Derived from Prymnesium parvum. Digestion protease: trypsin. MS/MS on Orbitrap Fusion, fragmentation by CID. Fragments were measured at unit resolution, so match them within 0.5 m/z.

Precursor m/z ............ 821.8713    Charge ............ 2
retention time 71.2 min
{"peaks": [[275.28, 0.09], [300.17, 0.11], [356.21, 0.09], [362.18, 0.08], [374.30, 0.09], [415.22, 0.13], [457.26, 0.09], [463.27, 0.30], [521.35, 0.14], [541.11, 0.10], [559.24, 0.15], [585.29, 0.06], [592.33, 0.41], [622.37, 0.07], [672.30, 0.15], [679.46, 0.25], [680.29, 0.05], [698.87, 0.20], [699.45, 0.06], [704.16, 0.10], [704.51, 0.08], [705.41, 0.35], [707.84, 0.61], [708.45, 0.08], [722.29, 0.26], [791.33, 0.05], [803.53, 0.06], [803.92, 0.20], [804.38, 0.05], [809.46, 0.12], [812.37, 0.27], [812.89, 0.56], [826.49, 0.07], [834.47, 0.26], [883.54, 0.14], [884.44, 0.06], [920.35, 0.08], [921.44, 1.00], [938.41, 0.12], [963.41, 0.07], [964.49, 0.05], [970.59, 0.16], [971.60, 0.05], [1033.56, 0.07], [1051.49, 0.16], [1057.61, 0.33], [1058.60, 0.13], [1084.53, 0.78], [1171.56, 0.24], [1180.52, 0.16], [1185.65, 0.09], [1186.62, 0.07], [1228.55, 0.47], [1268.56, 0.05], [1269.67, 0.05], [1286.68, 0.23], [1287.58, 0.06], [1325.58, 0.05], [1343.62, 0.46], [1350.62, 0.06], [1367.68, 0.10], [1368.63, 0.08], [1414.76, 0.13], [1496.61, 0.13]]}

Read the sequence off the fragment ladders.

A precursor at m/z 821.8713 with charge 2+ means a neutral mass of 1641.728 Da.

y ladder from the C-terminus, baseline water + proton = 19.018:
y? 275.28: +256.26 = possibly K/Q + K/Q
y? 362.18: +86.90 = S
y? 463.27: +101.09 = T
y? 592.33: +129.06 = E
y? 705.41: +113.08 = L/I
y? 834.47: +129.06 = E
y? 921.44: +86.97 = S
y? 1084.53: +163.09 = Y
y? 1171.56: +87.03 = S
y? 1228.55: +56.99 = G
y? 1343.62: +115.07 = D
y? 1414.76: +71.14 = A
From the final y ion to the full peptide (MH+): 227.98 = a gap, perhaps D + L/I, or E + V, or M + P, or N + N

b ions read from the N-terminal end; the starting point is a proton (1.007):
b? 300.17: +299.16 = a gap, perhaps L/I + W
b? 415.22: +115.05 = D
b? 559.24: +144.02 = a gap, perhaps G + S
b? 722.29: +163.05 = Y
b? 809.46: +87.17 = S
b? 938.41: +128.95 = E
b? 1051.49: +113.08 = L/I
b? 1180.52: +129.03 = E
b? 1368.63: +188.11 = a gap, perhaps G + M, or S + T
b? 1496.61: +127.98 = a gap, perhaps K/Q, or A + G
Last b ion to whole peptide (MH+, less water): 128.11 = K/Q

These steps get as far as [227.98]ADGSYSELETS[127.98](K/Q), leaving the gaps open. I and L are not distinguished.

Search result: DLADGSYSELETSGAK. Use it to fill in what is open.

- DL: calculated 228.111, observed 227.98
- GA: calculated 128.059, observed 127.98
Total: 1641.737 Da calculated, 1641.728 Da from the precursor.

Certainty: very strong, 99%
Assigned peaks: 275.28 [y3]; 300.17 [b3]; 362.18 [y4]; 415.22 [b4]; 463.27 [y5]; 541.11 [b6-H2O]; 559.24 [b6]; 592.33 [y6]; 672.30 [y13++]; 698.87 [y14-H2O++]; 705.41 [y7]; 707.84 [y14++]; 722.29 [b7]; 791.33 [b8-H2O]; 809.46 [b8]; 812.89 [parent-H2O++]; 834.47 [y8]; 920.35 [b9-H2O]; 921.44 [y9]; 938.41 [b9]; 1033.56 [b10-H2O]; 1051.49 [b10]; 1084.53 [y10]; 1171.56 [y11]; 1180.52 [b11]; 1228.55 [y12]; 1325.58 [y13-H2O]; 1343.62 [y13]; 1350.62 [b13-H2O]; 1368.63 [b13]; 1414.76 [y14]; 1496.61 [b15]